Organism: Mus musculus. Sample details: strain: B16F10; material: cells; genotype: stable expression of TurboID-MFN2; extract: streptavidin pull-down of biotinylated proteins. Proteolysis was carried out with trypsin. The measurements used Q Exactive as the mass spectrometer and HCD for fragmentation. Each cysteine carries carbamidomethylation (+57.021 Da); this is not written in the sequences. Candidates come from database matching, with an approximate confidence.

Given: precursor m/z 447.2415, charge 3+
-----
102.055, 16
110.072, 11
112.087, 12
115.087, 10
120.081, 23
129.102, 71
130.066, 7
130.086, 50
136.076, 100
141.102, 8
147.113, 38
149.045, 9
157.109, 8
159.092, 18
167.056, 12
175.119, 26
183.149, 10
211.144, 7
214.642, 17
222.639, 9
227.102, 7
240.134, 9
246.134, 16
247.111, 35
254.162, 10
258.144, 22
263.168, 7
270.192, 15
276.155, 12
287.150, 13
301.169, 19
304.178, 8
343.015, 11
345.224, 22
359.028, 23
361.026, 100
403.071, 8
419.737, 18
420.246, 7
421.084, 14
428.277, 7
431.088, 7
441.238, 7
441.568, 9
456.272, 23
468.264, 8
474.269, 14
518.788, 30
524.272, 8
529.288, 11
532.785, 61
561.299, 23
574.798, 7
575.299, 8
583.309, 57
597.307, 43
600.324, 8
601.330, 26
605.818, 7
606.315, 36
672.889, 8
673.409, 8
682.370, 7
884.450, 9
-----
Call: RLWPERPEEK
Posterior probability: 99%
Calculated mass: 1338.7044 Da
Precursor mass error: -1.3 ppm
Intensity explained: 41%
Cleavages seen: 7 of 9
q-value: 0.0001
Protein match: Adipocyte enhancer-binding protein 1 (Aebp1, Q640N1)
Organism: Mus musculus
Observed mass: 1338.703 Da
Order taken from the database: R1-L2, P4-E5
Fragment annotation: 102.055 -> imm(E), 112.087 -> imm(R-NH3), 129.102 -> y1-H2O, 130.066 -> y2-NH3^2, 130.086 -> y1-NH3, 147.113 -> y1, 159.092 -> imm(W), 258.144 -> y2-H2O, 270.192 -> b2, 276.155 -> y2, 419.737 -> b6^2, 428.277 -> a3, 441.238 -> precursor-H2O^3, 441.568 -> precursor-NH3^3, 456.272 -> b3, 468.264 -> b7^2, 524.272 -> b8-NH3^2, 532.785 -> b8^2, 583.309 -> y9-H2O^2, 597.307 -> b9^2, 682.370 -> b5, 884.450 -> y7